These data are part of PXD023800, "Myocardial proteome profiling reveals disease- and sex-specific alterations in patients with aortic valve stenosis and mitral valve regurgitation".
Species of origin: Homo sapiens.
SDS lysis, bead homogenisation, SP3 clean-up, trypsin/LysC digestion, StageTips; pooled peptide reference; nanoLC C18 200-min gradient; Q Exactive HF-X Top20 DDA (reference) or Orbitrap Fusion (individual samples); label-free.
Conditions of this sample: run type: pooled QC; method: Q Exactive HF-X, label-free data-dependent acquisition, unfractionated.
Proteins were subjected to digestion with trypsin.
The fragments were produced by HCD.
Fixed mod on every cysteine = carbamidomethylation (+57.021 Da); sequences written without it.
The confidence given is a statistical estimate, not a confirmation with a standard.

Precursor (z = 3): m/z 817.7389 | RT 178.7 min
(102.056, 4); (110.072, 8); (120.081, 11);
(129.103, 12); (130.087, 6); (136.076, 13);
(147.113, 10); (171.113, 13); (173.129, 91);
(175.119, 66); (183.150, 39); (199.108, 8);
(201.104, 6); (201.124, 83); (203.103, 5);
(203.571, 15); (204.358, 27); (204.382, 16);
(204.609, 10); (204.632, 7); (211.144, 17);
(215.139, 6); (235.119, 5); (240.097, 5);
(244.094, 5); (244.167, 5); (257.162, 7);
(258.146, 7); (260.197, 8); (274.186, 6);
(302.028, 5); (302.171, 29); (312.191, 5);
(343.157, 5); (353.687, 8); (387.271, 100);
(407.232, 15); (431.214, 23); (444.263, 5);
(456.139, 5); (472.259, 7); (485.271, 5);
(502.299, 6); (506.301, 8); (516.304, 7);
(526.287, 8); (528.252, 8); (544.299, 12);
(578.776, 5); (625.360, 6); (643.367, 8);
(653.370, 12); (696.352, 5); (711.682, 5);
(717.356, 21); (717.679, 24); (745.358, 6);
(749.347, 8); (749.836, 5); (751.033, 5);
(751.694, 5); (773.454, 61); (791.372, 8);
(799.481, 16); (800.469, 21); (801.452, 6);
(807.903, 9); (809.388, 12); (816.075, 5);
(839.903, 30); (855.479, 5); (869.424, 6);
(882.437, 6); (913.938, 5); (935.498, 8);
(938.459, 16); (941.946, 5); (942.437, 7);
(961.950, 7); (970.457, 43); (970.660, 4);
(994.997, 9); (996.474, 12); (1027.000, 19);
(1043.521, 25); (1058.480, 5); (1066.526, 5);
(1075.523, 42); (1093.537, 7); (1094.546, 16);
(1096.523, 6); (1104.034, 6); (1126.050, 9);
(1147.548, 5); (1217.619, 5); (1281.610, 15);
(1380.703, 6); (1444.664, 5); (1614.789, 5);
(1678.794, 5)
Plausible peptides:
1. SITPLGGFPHYGEVNNDFVM[Oxidation]LK [0.99]
Modifications: oxidation on M20; Theoretical neutral mass: 2450.1940 Da; Error: +0.3 ppm; Share of listed intensity explained: 46%; Bonds covered: 16 of 21
Assigned peaks: 102.056 -> imm(E); 110.072 -> imm(H); 120.081 -> imm(F); 129.103 -> y1-H2O; 130.087 -> y1-NH3; 136.076 -> imm(Y); 147.113 -> y1; 173.129 -> a2; 201.124 -> b2; 260.197 -> y2; 302.171 -> b3; 312.191 -> int ITP; 407.232 -> y3; 472.259 -> int PLGGF; 506.301 -> y4; 653.370 -> y5; 717.356 -> y19+++; 751.033 -> y20+++; 791.372 -> y13++; 807.903 -> y14-CH4SO++; 839.903 -> y14++; 882.437 -> y7; 938.459 -> y17-CH4SO++; 941.946 -> y16++; 961.950 -> y17-NH3++; 970.457 -> y17++; 994.997 -> y18-CH4SO++; 996.474 -> y8; 1027.000 -> y18++; 1043.521 -> y19-CH4SO++; 1066.526 -> y19-H2O++; 1075.523 -> y19++; 1096.523 -> b20++; 1126.050 -> y20++; 1217.619 -> y11-CH4SO; 1281.610 -> y11; 1444.664 -> y12; 1614.789 -> y14-CH4SO; 1678.794 -> y14